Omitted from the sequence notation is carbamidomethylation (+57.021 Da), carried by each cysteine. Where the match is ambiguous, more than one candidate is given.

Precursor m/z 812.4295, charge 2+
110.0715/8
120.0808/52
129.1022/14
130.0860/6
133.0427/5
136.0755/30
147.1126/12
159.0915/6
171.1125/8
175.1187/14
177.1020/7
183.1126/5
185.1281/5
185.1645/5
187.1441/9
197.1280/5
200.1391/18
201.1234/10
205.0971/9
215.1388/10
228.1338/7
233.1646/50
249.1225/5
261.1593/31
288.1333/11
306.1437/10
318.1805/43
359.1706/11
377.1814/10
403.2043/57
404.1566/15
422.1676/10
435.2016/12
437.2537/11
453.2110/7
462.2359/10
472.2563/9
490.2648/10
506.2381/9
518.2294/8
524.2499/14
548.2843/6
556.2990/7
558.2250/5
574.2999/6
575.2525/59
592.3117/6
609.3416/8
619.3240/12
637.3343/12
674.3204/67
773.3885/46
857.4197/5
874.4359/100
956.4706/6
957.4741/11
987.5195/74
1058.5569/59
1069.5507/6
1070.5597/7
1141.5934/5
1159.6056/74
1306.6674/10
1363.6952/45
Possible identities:
#1 IFGFTALTVVGDGNGR [0.99]
Monoisotopic mass: 1622.8417 Da
Intensity explained: 77%
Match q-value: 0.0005
Precursor neutral mass: 1622.844 Da
Residues whose order the peaks leave open: I1-F2, G13-G15
Fragment assignments:
874.4359: y9
987.5195: y10
1159.6056: y12
674.3204: y7
575.2525: y6
1058.5569: y11
403.2043: y4
120.0808: imm. F
233.1646: a2
773.3885: y8
1363.6952: y14
318.1805: b3
261.1593: b2
175.1187: y1
619.3240: b6-18
637.3343: b6
288.1333: int(GFT-18)
1306.6674: y13
215.1388: int(LT)
306.1437: int(GFT)
201.1234: int(TV)
377.1814: int(GFTA)
205.0971: int(FG)
187.1441: int(LT-28)
609.3416: a6
518.2294: y5
453.2110: int(FGFT)
177.1020: int(FG-28)
548.2843: b5-18
558.2250: y6-17
183.1126: int(TV-18)
185.1281: int(AL)
197.1280: int(LT-18)
1141.5934: y12-18
249.1225: int(FT)

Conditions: The sample: organism: microbial mat metagenome (Epsilon- and Gammaproteobacteria); material: filamentous microbial biofilm; setting: shallow-water marine gas vent, about 3 m depth; extract: total protein, Laemmli buffer and urea, in-gel trypsin digest; method: label-free nanoLC-MS/MS, C18, Q Exactive HF, data-dependent acquisition. Peptides were produced with trypsin as the protease.